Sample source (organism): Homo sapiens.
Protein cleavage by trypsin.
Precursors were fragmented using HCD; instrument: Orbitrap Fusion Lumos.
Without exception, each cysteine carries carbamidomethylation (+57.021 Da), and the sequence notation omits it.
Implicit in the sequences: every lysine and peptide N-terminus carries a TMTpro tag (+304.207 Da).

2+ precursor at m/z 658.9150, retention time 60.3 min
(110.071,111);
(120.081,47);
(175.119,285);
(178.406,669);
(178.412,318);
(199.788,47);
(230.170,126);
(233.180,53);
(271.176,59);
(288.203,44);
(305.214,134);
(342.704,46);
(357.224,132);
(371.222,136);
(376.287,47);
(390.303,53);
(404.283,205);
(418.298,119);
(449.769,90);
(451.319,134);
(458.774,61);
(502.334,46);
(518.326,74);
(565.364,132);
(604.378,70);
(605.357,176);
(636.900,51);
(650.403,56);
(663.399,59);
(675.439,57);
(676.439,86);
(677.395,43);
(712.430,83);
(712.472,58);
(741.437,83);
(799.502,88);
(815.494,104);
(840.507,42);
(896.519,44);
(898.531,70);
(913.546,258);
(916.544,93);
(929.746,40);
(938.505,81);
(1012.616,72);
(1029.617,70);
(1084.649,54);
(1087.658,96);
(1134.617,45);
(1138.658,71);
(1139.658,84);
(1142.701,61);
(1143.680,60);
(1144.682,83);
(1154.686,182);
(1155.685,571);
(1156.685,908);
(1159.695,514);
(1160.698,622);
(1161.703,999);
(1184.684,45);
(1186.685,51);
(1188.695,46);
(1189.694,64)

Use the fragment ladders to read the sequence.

For the precursor at m/z 658.9150 in charge state 2+, the neutral mass is 1315.815 Da.

y series from the C-terminal end, starting value H2O + H+ (19.018):
y1 175.119: +156.101 = R
y2 288.203: +113.084 = L/I
y4 502.334: +214.131 = a mass that would fit L/I + T
y6 712.472: +210.138 = a mass that would fit L/I + P
y7 799.502: +87.030 = S
y8 913.546: +114.044 = N
Delta (MH+ - last y): 403.28 = V with the terminal +304.21

b ladder from the N-terminus, baseline proton = 1.007:
b1 404.283: +403.276 = V with the terminal +304.21
b2 518.326: +114.043 = N
b3 605.357: +87.031 = S
b5 815.494: +210.137 = a mass that would fit L/I + P
b6 916.544: +101.050 = T
b7 1029.617: +113.073 = L/I
b8 1142.701: +113.084 = L/I
From the last b ion up to MH+ less water: 156.11 = R

So far the sequence reads VNS[210.137 Da]TLLR, with masses in place of the unread parts. I and L are not distinguished.

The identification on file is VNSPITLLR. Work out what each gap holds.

210.137 = PI (calculated 210.137)
Total: 1315.815 Da calculated, 1315.815 Da from the precursor.

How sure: very strong
Interpreted peaks: 175.119 y1, 913.546 y8, 404.283 b1, 605.357 b3, 305.214 intact tag, 815.494 b5, 916.544 b6, 799.502 y7, 518.326 b2, 898.531 b6-H2O, 1029.617 b7, 1142.701 b8, 271.176 y2-NH3, 712.472 y6, 650.403 parent-NH3²⁺, 376.287 a1, 502.334 y4, 896.519 y8-NH3, 288.203 y2